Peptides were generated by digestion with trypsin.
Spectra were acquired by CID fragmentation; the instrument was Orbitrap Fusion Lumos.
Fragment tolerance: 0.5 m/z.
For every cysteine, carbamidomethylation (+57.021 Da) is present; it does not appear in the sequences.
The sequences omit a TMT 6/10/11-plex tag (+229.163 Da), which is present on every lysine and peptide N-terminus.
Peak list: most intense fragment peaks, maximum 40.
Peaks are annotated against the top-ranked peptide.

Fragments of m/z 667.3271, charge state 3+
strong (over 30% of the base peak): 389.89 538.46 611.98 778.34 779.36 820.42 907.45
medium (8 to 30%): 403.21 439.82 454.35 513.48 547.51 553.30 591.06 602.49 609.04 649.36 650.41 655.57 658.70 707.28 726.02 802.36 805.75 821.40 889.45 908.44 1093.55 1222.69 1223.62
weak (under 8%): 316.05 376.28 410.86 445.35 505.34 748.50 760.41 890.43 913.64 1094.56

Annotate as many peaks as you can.
553.30 -> y4, 778.34 -> y6, 389.89 -> y6++, 591.06 -> y9++, 650.41 -> b4, 707.28 -> b5, 820.42 -> b6, 410.86 -> b6++, 1222.69 -> b9, 611.98 -> b9++, 805.75 -> b12++, 913.64 -> b14++, 802.36 -> b6-H2O, 454.35 -> y7++ or b7++, 538.46 -> b8-H2O++ or y8-H2O++, 547.51 -> y8++ or b8++, 889.45 -> b7-H2O or y7-H2O, 907.45 -> y7 or b7, 1093.55 -> y8 or b8, 779.36 -> y6 isotope, 821.40 -> b6 isotope, 1223.62 -> b9 isotope

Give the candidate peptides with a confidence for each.
SFADGISWEPQYNTR, very high, 99%

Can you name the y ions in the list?
y4, y6 and y9.